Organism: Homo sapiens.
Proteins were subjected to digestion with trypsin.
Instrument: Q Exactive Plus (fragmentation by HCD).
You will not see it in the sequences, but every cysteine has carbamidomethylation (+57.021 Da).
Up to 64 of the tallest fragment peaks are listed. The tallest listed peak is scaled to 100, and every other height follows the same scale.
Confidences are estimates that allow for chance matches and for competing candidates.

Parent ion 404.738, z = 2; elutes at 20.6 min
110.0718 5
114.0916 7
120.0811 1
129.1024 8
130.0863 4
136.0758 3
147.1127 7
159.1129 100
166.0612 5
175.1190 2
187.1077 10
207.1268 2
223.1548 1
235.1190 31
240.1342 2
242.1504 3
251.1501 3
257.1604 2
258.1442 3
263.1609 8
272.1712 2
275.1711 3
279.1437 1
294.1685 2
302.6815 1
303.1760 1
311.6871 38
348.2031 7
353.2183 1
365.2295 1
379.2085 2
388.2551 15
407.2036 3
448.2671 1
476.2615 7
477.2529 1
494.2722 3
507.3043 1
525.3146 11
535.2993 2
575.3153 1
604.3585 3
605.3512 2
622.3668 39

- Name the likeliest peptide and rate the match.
  SVPHLQK
Reliability: near certain
Runners-up: none close

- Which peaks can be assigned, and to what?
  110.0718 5 immonium H
114.0916 7 ?
120.0811 1 ?
129.1024 8 y1-H2O
130.0863 4 y1-NH3
136.0758 3 ?
147.1127 7 y1
159.1129 100 a2
166.0612 5 ?
175.1190 2 ?
187.1077 10 b2
207.1268 2 ?
223.1548 1 int. HL-CO
235.1190 31 int. PH
240.1342 2 ?
242.1504 3 int. LQ
251.1501 3 int. HL
257.1604 2 y2-H2O
258.1442 3 y2-NH3
263.1609 8 y4(2+)
272.1712 2 ?
275.1711 3 y2
279.1437 1 ?
294.1685 2 ?
302.6815 1 ?
303.1760 1 y5-NH3(2+)
311.6871 38 y5(2+)
348.2031 7 int. PHL
353.2183 1 ?
365.2295 1 ?
379.2085 2 int. HLQ
388.2551 15 y3
407.2036 3 ?
448.2671 1 ?
476.2615 7 int. PHLQ
477.2529 1 ?
494.2722 3 ?
507.3043 1 y4-H2O
525.3146 11 y4
535.2993 2 ?
575.3153 1 ?
604.3585 3 ?
605.3512 2 ?
622.3668 39 y5

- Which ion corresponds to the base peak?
  What appears at m/z 159.1129 is a2, namely the first 2 residues (SV), charge 1+, minus CO.

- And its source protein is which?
  Annexin A2 (ANXA2, P07355), residues 221 to 227; it is shared, with other genes numbering 1.

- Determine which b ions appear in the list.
  b2.

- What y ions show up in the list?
  y1, y2, y3, y4 and y5.